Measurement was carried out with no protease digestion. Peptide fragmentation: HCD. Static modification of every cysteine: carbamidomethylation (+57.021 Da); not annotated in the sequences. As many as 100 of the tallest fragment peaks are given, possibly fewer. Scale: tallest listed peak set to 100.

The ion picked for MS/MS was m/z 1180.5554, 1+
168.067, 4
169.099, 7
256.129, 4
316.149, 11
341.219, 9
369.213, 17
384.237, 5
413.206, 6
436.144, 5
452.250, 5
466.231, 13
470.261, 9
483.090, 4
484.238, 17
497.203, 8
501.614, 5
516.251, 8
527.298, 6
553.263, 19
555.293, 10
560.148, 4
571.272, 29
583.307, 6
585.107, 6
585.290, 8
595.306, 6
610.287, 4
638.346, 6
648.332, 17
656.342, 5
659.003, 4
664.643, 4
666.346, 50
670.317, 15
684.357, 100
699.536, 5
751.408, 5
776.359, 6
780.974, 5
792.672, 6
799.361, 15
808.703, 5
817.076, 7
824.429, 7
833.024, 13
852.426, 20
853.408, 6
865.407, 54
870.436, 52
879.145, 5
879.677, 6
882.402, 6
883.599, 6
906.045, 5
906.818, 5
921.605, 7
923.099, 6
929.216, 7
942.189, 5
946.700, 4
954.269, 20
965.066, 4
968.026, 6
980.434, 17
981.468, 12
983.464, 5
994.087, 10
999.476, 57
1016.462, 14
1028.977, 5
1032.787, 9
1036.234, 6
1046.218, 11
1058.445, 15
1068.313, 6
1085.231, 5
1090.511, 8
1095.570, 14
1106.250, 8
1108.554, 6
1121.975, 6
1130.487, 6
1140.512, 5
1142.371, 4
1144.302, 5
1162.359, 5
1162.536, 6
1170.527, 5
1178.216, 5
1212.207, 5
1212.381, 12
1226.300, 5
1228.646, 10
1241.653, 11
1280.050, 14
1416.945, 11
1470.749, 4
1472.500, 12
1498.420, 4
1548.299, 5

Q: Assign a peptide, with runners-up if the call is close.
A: TVDPASLWEY
Match probability: 0.99

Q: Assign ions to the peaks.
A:
ion	m/z
int. PA	169.099
int. PAS	256.129
b3+	316.149
int. PASL	369.213
b4+	413.206
b5-H2O+	466.231
b5+	484.238
y3+	497.203
b6-H2O+	553.263
int. PASLW	555.293
b6+	571.272
y4+	610.287
b7-H2O+	666.346
b7+	684.357
b8-H2O+	852.426
y7+	865.407
b8+	870.436
y8+	980.434
b9-H2O+	981.468
b9+	999.476
precursor-H2O+	1162.536